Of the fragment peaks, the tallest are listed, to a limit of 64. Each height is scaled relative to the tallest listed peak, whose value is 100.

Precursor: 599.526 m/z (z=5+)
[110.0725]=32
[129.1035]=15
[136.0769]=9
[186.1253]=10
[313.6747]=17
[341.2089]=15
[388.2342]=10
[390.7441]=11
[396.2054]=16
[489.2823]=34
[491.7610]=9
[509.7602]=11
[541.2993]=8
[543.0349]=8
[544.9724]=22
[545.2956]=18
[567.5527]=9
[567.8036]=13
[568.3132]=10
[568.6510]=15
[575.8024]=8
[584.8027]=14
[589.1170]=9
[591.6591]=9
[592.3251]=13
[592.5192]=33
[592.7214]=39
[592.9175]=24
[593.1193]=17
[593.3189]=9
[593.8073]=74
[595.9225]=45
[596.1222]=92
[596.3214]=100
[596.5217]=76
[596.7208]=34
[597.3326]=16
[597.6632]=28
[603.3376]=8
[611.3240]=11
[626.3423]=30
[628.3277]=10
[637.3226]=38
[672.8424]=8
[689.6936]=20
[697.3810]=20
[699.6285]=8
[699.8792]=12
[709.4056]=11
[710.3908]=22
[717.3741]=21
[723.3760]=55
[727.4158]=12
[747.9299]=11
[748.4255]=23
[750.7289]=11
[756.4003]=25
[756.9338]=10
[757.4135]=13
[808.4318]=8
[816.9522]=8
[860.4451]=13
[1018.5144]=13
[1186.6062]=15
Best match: QAGKSVGVVTTTRVQHASPAGTYAHTVNR - 0.90
Bond coverage: 14 of 28; Observed mass: 2992.594 Da; Order taken from the database: Q1-V6, G7-V8, T11-Q15, P19-A20, G21-T22, V27-R29
Peaks accounted for: 388.2342 -> y3; 489.2823 -> y4; 626.3423 -> y5; 313.6747 -> y5^2; 697.3810 -> y6; 860.4451 -> y7; 1018.5144 -> y9; 509.7602 -> y9^2; 1186.6062 -> y11; 593.8073 -> y11^2; 396.2054 -> y11^3; 637.3226 -> y12^2; 672.8424 -> y13^2; 689.6936 -> y19^3; 723.3760 -> y20^3; 756.4003 -> y21^3; 808.4318 -> y23^3; 727.4158 -> b8; 756.9338 -> b15^2; 603.3376 -> b18^3; 584.8027 -> y11-H2O^2; 611.3240 -> b7-NH3; 709.4056 -> b8-H2O; 710.3908 -> b8-NH3; 747.9299 -> b15-H2O^2; 748.4255 -> b15-NH3^2; 816.9522 -> b16-NH3^2; 595.9225 -> precursor-H2O^5; 596.1222 -> precursor-NH3^5; 186.1253 -> int GK; 110.0725 -> imm H; 136.0769 -> imm Y; 596.3214 -> precursor-NH3^5 iso1; 596.5217 -> precursor-NH3^5 iso2; 596.7208 -> precursor-NH3^5 iso3

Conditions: Material from Homo sapiens was analysed. Proteolysis: trypsin. Precursor fragmentation: HCD.